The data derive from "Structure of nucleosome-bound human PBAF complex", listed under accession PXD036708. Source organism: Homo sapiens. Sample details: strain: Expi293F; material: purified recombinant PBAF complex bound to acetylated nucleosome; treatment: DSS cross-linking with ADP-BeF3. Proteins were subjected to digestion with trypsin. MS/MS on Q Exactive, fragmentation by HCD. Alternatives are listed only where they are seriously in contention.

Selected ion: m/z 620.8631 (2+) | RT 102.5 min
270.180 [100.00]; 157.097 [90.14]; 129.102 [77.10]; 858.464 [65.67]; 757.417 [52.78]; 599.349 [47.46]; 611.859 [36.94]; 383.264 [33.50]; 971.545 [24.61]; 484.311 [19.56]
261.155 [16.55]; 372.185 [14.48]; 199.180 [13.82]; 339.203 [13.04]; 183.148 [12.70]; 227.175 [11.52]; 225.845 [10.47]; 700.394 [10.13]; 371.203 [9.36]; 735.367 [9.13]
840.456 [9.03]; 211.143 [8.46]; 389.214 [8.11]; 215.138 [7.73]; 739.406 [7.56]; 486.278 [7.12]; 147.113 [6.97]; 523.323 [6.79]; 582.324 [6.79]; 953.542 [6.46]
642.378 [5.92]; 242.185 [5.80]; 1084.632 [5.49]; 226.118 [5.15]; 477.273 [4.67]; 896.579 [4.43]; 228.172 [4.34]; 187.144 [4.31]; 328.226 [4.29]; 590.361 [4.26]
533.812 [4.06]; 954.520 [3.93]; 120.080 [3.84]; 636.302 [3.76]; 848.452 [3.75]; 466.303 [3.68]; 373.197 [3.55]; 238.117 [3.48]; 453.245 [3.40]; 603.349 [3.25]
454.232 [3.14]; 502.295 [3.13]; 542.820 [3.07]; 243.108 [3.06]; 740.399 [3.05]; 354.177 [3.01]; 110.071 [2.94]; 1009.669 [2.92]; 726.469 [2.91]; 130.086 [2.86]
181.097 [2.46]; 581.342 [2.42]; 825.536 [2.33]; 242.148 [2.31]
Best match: (carb)-ILLTGTPLQNK - 45%; alternatively (carb)-LLLTGTPLQNK - 45%
The sequence fits with Ile and with Leu.
Fragment annotation (best match):
ion	m/z
b2	270.180
b1	157.097
a1	129.102
y8	858.464
y7	757.417
y5	599.349
precursor-H2O++	611.859
b3	383.264
y9	971.545
b4	484.311
y2	261.155
y3-NH3	372.185
LL-CO internal	199.180
PLQ internal	339.203
PL-CO internal	183.148
LL internal	227.175
y6	700.394
y3-H2O	371.203
y8-H2O	840.456
PL internal	211.143
y3	389.214
LT internal	215.138
y7-H2O	739.406
y9++	486.278
y1	147.113
b5-H2O	523.323
y5-NH3	582.324
y9-H2O	953.542
b6	642.378
a2	242.185
y10	1084.632
y9-H2O++	477.273
LT-CO internal	187.144
y10-H2O++	533.812
y9-NH3	954.520
b4-H2O	466.303
PLQN internal	453.245
y4	502.295
y10++	542.820
QN internal	243.108
y1-NH3	130.086
LQ internal	242.148